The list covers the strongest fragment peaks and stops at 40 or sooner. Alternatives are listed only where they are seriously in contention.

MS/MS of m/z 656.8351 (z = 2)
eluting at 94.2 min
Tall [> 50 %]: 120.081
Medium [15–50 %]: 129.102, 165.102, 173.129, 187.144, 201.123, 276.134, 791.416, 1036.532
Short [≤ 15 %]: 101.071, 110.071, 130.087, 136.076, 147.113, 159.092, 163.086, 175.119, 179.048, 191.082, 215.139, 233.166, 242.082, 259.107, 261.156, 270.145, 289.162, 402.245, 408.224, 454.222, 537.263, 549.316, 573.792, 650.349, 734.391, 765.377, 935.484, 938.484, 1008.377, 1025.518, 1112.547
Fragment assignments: 175.12 [y1]; 289.16 [y2]; 402.25 [y3]; 549.32 [y4]; 734.39 [y6]; 791.42 [y7]; 938.48 [y8]; 1025.52 [y9]; 1112.55 [y10]; 201.12 [b2]; 270.15 [b3-H2O]; 173.13 [a2]; 120.08 [imm(F)]
Sequence: SLSSFGNAFLNR
Probability: 99%
Not ruled out: none in contention
Modifications: none
Elemental formula: C58H89N17O18
Share of listed intensity explained: 50%
Cleavages seen: 9 of 11
Source protein: Uncharacterized protein (NEMVEDRAFT_v1g158412, A7RGP8)
Species: Nematostella vectensis
Precursor neutral mass: 1311.656 Da
Order taken from the database: S1-L2, N7-A8

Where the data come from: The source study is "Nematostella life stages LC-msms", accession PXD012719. Organism: Nematostella vectensis. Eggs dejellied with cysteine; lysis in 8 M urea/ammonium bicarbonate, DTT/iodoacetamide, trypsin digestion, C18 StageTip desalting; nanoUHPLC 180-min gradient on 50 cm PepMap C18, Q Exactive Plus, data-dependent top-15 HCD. enzyme=trypsin. MS/MS fragmentation: HCD.